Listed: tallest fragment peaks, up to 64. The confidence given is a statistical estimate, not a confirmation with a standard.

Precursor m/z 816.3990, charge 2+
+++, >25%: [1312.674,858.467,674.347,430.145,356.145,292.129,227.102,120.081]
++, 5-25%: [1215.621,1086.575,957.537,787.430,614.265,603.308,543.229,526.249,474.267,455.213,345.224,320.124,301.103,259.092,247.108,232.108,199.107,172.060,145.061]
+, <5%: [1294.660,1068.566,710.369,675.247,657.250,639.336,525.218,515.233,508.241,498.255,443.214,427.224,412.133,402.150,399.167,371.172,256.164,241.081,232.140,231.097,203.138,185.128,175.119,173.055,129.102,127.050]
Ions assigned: y(1) +R = 175.119; y(2) +G = 232.140; y(3) +L = 345.224; y(4) +E = 474.267; y(5) +E = 603.308; y(6) +A = 674.347; y(7) +I = 787.430; y(8) +A = 858.467; y(9) +V = 957.537; y(10) +E = 1086.575; y(11) +E = 1215.621; y(12) +P = 1312.674; b(1) +(cam)-D = 173.055; b(2) +F = 320.124; y(10)-H2O = 1068.566; y(12)-H2O = 1294.660; b(3)-H2O = 399.167; b(5)-H2O = 657.250; a(1) = 145.061; a(2) = 292.129; internal AI = 185.128; internal PE-CO = 199.107; internal PE = 227.102; internal EE-CO = 231.097; internal EE-H2O = 241.081; internal AIA = 256.164; internal EE = 259.092; internal PEE = 356.145; internal IAEE = 443.214; internal PEEV = 455.213; internal PEEVA = 526.249; internal PEEVAI = 639.336; imm(F) = 120.081
Proposed sequence: (cam)-DFPEEVAIAEELGR, probability 0.75; or D(cam)FPEEVAIAEELGR, probability 0.15
The site of the modification is ambiguous.
Protein match: Pro-glucagon (Gcg, P55095) | Location: 131-144 | Species: Mus musculus | Neutral mass: 1630.783 Da

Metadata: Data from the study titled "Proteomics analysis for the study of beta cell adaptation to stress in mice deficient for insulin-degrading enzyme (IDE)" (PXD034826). Sample species: Mus musculus. Recorded for this sample: strain: NOD; material: pancreatic islets. Protein digestion was performed with trypsin. Data were collected on timsTOF. The peak lists were processed by MaxQuant, which moves fragments of known charge to their 1+ m/z.